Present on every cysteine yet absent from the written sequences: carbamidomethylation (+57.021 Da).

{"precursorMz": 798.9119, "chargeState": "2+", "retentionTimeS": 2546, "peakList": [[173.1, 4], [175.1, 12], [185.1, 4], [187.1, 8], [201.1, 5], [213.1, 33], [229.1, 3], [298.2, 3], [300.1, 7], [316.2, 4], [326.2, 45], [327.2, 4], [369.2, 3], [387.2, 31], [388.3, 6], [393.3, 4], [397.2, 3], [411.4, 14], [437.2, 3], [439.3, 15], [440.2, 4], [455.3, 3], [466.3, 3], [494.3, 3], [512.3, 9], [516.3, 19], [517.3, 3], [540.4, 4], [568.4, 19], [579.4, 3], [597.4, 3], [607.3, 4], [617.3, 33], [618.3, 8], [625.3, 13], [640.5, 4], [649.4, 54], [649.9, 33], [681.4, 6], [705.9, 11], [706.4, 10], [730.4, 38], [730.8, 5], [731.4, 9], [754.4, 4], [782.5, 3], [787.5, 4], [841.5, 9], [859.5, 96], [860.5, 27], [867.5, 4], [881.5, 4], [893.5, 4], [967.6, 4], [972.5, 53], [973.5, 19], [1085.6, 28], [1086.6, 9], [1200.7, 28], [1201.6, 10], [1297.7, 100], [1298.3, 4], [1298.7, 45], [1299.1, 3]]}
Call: ADIPDLIELTEPDR (secure, 99%)
PTMs: none
Intensity explained: 67%
From protein: peptidylprolyl isomerase (Nmar_0007, A9A4Z8)
Protein positions: 199-212
Neutral mass: 1595.809 Da
Stretches of unproven order: A1-D2, P12-D13
Matched peaks:
ion	m/z
y1	175.1
y3	387.2
y4	516.3
y5	617.3
y6	730.4
y7	859.5
y8	972.5
y9	1085.6
y10	1200.7
y11	1297.7
y11^2+	649.4
y12^2+	705.9
b2	187.1
b3	300.1
b4	397.2
b5	512.3
b6	625.3
b8	867.5
y7-H2O	841.5
b5-H2O	494.3
b6-H2O	607.3
a6	597.4
y3 M+1	388.3
y4 M+1	517.3
y5 M+1	618.3
y7 M+1	860.5
y8 M+1	973.5
y9 M+1	1086.6
y10 M+1	1201.6

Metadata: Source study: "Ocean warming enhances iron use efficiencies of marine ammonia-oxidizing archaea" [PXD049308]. Material from Nitrosopumilus maritimus SCM1 was analysed. The digestion used trypsin. The instrument in this experiment was Orbitrap Fusion. Fragment masses are of low resolution, good to about 0.5 m/z.